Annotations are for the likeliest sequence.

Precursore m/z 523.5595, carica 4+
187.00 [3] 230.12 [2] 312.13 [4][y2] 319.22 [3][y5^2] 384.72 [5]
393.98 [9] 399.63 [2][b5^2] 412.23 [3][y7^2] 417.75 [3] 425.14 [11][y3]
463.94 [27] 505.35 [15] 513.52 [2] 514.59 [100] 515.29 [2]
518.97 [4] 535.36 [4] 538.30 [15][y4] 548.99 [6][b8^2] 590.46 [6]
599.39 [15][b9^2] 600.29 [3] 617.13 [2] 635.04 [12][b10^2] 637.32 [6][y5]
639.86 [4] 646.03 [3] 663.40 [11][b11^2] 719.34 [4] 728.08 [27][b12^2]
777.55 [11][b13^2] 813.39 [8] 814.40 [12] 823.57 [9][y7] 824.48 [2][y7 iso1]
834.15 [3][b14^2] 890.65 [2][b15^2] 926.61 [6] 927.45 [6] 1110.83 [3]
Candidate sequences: {"[+229.1629]-RDLIALANTAGEVLLHR": "99%"}
Elemental formula: C89[13C]4H160N27[15N]O26 | Calculated monoisotopic mass: 2090.2163 Da | Precursor mass error: -3.5 ppm | Explained intensity: 38% | Backbone bonds with an ion: 9 of 16 | Species: Homo sapiens | Neutral mass: 2090.209 Da | Residues whose order the peaks leave open: R1-A5, L6-N8, H16-R17

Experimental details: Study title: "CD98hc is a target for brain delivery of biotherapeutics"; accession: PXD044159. Source species: Homo sapiens. Proteolytic enzyme: trypsin. Fragment spectra were generated by CID and measured on Orbitrap Fusion. Fragments were measured at unit resolution, so match them within 0.5 m/z.